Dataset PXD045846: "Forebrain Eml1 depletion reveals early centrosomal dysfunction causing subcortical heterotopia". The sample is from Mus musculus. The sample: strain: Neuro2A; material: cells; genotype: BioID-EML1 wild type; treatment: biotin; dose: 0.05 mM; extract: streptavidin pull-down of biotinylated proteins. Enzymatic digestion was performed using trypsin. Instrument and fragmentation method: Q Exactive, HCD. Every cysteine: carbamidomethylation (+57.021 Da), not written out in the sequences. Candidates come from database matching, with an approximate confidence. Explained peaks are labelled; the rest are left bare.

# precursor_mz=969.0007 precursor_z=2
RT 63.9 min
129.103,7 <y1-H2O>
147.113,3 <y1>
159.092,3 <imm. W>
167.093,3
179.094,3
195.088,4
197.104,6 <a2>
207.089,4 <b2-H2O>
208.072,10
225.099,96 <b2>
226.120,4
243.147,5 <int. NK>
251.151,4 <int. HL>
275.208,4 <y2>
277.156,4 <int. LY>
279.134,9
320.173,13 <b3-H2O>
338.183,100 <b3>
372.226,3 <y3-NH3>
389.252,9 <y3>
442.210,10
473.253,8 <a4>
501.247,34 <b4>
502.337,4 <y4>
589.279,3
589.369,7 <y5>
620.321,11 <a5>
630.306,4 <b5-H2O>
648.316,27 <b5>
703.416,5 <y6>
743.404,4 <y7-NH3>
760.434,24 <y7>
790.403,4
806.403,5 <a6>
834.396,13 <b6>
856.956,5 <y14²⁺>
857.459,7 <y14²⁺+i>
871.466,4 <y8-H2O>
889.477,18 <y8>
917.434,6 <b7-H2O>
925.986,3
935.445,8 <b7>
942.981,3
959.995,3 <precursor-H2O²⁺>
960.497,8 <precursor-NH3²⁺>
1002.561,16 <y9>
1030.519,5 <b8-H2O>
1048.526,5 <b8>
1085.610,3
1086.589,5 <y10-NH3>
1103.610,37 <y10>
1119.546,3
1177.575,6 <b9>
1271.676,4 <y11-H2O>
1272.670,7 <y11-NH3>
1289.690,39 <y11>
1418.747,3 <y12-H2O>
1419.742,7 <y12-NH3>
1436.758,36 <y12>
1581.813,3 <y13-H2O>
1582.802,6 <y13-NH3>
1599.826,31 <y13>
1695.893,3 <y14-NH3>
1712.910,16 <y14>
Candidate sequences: {"SHLYFWTLEGNSLNKK": "99%"}
Mods: none
Molecular formula: C90H133N23O25
Theoretical neutral mass: 1935.9843 Da
Bond coverage: 14 of 15
Source protein: Echinoderm microtubule-associated protein-like 1 (Eml1, Q05BC3)
Residues: 392-407